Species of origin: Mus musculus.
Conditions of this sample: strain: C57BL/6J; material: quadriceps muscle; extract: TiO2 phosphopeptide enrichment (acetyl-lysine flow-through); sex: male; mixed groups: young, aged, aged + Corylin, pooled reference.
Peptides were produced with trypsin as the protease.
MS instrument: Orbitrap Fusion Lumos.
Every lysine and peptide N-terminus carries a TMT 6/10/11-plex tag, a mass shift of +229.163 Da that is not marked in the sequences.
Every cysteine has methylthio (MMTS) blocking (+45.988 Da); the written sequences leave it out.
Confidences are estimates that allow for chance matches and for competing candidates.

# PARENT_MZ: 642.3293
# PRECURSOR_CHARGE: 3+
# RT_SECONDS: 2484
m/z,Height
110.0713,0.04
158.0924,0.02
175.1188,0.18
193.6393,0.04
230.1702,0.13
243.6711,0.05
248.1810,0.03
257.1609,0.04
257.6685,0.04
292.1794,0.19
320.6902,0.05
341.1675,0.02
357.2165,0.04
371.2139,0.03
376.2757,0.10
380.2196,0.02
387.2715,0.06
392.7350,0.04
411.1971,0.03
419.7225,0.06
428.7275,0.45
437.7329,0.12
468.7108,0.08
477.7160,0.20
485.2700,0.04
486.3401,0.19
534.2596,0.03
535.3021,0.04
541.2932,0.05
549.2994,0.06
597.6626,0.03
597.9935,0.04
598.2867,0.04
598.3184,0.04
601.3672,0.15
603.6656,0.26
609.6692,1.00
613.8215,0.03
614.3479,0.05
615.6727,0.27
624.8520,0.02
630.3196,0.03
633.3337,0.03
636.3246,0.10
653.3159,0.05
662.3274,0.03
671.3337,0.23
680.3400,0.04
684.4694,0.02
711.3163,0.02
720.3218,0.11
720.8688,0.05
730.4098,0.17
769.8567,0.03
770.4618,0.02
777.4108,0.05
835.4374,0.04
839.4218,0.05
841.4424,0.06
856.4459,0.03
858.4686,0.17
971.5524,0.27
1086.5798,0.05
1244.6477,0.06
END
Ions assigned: 175.1188 [y1], 387.2715 [y3], 486.3401 [y4], 243.6711 [y4++], 601.3672 [y5], 730.4098 [y6], 858.4686 [y7], 971.5524 [y8], 1086.5798 [y9], 1244.6477 [y11], 193.6393 [b1++], 257.6685 [b2++], 341.1675 [b3++], 477.7160 [b6++], 534.2596 [b7++], 598.2867 [b8++], 720.3218 [b10++], 769.8567 [b11++], 158.0924 [y1-NH3], 257.1609 [y2-NH3], 841.4424 [y7-NH3], 292.1794 [b3-H3PO4++], 320.6902 [b4-H3PO4++], 371.2139 [b5-H3PO4++], 411.1971 [b5-H2O++], 856.4459 [b6-H3PO4], 428.7275 [b6-H3PO4++], 468.7108 [b6-H2O++], 485.2700 [b7-H3PO4++], 549.2994 [b8-H3PO4++], 613.8215 [b9-H3PO4++], 671.3337 [b10-H3PO4++], 711.3163 [b10-H2O++], 720.8688 [b11-H3PO4++], 777.4108 [b12-H3PO4++], 609.6692 [p-H3PO4+++], 636.3246 [p-H2O+++], 230.1702 [intact tag]
Possible peptides:
1) RQS(ph)GTDLQEDVIVR (secure, 99%)
PTMs: phosphorylation on S3
Molecular formula: C74[13C]4H135N23[15N]O30P
Theoretical neutral mass: 1923.9618 Da
Explained intensity: 74%
Taxon: Mus musculus
Neutral mass: 1923.966 Da